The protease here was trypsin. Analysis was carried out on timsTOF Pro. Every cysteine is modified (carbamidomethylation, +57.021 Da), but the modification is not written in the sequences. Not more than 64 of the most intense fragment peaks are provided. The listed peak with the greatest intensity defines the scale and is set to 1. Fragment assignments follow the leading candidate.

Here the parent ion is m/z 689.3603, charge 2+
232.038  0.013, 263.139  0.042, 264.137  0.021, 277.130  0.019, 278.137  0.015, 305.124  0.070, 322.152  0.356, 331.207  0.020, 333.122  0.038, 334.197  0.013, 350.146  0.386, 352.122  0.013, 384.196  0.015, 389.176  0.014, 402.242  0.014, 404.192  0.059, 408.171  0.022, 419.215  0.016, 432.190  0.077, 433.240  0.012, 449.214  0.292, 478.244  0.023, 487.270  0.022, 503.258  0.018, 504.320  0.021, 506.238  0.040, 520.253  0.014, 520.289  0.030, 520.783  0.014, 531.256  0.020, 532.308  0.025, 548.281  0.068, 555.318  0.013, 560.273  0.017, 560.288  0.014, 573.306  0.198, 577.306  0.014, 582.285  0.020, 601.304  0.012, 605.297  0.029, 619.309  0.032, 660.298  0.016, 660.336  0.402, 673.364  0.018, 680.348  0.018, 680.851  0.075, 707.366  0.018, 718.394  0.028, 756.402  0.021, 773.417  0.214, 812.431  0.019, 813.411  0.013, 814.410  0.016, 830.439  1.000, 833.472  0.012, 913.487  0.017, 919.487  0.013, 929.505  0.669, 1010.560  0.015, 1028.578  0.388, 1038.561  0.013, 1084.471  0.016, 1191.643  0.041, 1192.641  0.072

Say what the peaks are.
331.207 y(3), 402.242 y(4), 573.306 y(6), 660.336 y(7), 773.417 y(8), 830.439 y(9), 929.505 y(10), 1028.578 y(11), 1191.643 y(12), 350.146 b(2), 449.214 b(3), 548.281 b(4), 605.297 b(5), 812.431 y(9)-H2O, 813.411 y(9)-NH3, 1010.560 y(11)-H2O, 322.152 a(2), 520.289 a(4), 577.306 a(5), 680.348 parent-H2O^2+, 680.851 parent-NH3^2+, 263.139 int(YV)

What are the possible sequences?
  WYVVGLSGNAVGR (0.99)